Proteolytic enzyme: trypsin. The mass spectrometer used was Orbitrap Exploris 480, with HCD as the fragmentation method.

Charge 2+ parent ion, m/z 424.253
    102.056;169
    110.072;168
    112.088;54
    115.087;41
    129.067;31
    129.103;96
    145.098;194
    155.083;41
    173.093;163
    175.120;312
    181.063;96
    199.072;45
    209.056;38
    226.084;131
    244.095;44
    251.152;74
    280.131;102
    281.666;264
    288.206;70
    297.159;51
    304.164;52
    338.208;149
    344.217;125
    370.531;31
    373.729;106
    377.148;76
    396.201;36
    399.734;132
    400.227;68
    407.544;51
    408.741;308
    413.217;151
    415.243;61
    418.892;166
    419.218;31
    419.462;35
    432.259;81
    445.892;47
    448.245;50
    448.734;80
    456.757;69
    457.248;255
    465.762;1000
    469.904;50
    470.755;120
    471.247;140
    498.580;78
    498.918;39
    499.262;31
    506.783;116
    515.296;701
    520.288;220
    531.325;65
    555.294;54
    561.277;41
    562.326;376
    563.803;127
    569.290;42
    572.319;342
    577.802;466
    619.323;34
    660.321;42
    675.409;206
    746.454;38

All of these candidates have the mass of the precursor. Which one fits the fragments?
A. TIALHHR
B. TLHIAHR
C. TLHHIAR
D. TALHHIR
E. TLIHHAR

D fits best.

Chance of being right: 98%
Fragment assignments: 562.326 = y_4, 175.120 = y_1, 281.666 = y_4 2+, 675.409 = y_5, 145.098 = a_2, 110.072 = imm H, 173.093 = b_2, 338.208 = y_5 2+, 373.729 = y_6 2+, 288.206 = y_2, 415.243 = prec-H2O 2+, 112.088 = imm R-NH3, 155.083 = b_2-H2O, 746.454 = y_6